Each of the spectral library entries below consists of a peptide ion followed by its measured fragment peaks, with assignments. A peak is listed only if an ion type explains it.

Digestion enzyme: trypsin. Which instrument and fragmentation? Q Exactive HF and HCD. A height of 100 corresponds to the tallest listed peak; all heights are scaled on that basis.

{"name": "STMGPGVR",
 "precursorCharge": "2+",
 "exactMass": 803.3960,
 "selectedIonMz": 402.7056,
 "peaks": [[129.102, 15, "internal GV-CO"], [155.081, 4, "internal GP"], [157.096, 4, "internal GV"], [158.093, 19, "y1-NH3"], [161.092, 19, "a2"], [171.076, 7, "b2-H2O"], [175.119, 100, "y1"], [189.086, 15, "b2"], [214.633, 9, "y4²⁺"], [274.186, 7, "y2"], [331.208, 4, "y3"], [411.236, 7, "y4-NH3"], [428.261, 32, "y4"], [468.256, 11, "y5-NH3"], [485.283, 96, "y5"], [616.323, 93, "y6"]]}
Probability correct: 0.99

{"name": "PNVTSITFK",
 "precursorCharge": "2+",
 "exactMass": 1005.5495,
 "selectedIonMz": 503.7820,
 "peaks": [[120.080, 36, "immonium F"], [129.102, 29, "y1-H2O"], [130.085, 20, "y1-NH3"], [147.112, 39, "y1"], [184.107, 28, "a2"], [212.103, 100, "b2"], [277.154, 17, "y2-NH3"], [294.181, 47, "y2"], [311.172, 13, "b3"], [395.233, 48, "y3"], [508.316, 16, "y4"], [595.344, 27, "y5"], [696.395, 62, "y6"], [795.462, 43, "y7"], [892.482, 14, "y8-NH3"], [909.506, 62, "y8"]]}
Probability correct: 0.99

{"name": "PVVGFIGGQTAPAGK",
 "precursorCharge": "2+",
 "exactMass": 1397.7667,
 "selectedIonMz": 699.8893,
 "peaks": [[120.081, 29, "immonium F"], [129.102, 11, "y1-H2O"], [130.086, 6, "y1-NH3"], [147.113, 9, "y1"], [169.097, 6, "internal AP"], [169.133, 100, "a2"], [197.128, 89, "b2"], [204.134, 12, "y2"], [228.133, 21, "internal IGG"], [275.173, 9, "y3"], [296.197, 18, "b3"], [304.166, 10, "internal VGF"], [325.223, 8, "a4"], [353.218, 16, "b4"], [354.216, 8, "y4-H2O"], [372.223, 85, "y4"], [443.263, 19, "y5"], [472.293, 16, "a5"], [500.288, 17, "b5"], [544.310, 13, "y6"], [729.393, 10, "y8"], [786.410, 64, "y9"], [899.490, 35, "y10"], [1046.567, 11, "y11"], [1103.584, 40, "y12"], [1202.652, 46, "y13"]]}
Probability correct: 0.99

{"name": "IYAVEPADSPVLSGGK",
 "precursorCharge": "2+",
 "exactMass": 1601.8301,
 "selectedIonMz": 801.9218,
 "peaks": [[136.075, 14, "immonium Y"], [143.117, 9, "internal AV-CO"], [171.112, 12, "internal AV"], [229.118, 10, "internal VE"], [235.108, 13, "internal YA"], [249.159, 37, "a2"], [277.154, 50, "b2"], [348.191, 75, "b3"], [371.154, 11, "internal PADS"], [461.273, 15, "y5"], [657.394, 24, "y7"], [744.425, 21, "y8"], [859.450, 9, "y9"], [1027.540, 100, "y11"], [1138.567, 15, "y12-H2O"], [1156.584, 25, "y12"], [1255.658, 9, "b12"]]}
Probability correct: 0.99